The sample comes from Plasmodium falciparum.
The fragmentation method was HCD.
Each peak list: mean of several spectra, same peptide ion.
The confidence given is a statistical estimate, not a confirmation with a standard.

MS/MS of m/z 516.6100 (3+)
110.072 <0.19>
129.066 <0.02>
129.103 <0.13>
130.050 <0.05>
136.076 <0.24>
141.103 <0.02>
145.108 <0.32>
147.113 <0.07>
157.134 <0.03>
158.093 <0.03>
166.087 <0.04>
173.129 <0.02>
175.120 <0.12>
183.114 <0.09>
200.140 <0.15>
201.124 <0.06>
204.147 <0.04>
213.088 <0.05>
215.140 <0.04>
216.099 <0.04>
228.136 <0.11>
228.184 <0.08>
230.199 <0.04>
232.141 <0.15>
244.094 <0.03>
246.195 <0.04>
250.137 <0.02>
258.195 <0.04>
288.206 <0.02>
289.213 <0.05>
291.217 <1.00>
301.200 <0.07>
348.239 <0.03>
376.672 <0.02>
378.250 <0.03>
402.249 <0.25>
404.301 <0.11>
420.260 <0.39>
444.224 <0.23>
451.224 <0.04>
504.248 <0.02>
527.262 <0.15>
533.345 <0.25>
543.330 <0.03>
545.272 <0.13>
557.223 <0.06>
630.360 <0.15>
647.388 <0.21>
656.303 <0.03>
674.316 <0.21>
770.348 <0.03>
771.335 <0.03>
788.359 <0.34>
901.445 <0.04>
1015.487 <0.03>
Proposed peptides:
- (+144.10)-SPDTENLNLEK(+144.10) | very high, 99%
Modified residues: an iTRAQ 4-plex tag on the N-terminus and an iTRAQ 4-plex tag on K11
Calculated mass: 1546.8082 Da
Bonds covered: 9 of 10
Labelled peaks:
- 291.22: y(1)
- 420.26: y(2)
- 533.35: y(3)
- 647.39: y(4)
- 232.14: b(1)
- 444.22: b(3)
- 545.27: b(4)
- 674.32: b(5)
- 788.36: b(6)
- 901.45: b(7)
- 1015.49: b(8)
- 402.25: y(2)-H2O
- 630.36: y(4)-NH3
- 527.26: b(4)-H2O
- 656.30: b(5)-H2O
- 770.35: b(6)-H2O
- 771.34: b(6)-NH3
- 204.15: a(1)
- 301.20: a(2)
- 200.14: int NL-CO
- 213.09: int PD
- 216.10: int EN-CO
- 228.14: int NL
- 244.09: int EN
- 557.22: int PDTEN
- 145.11: tag ion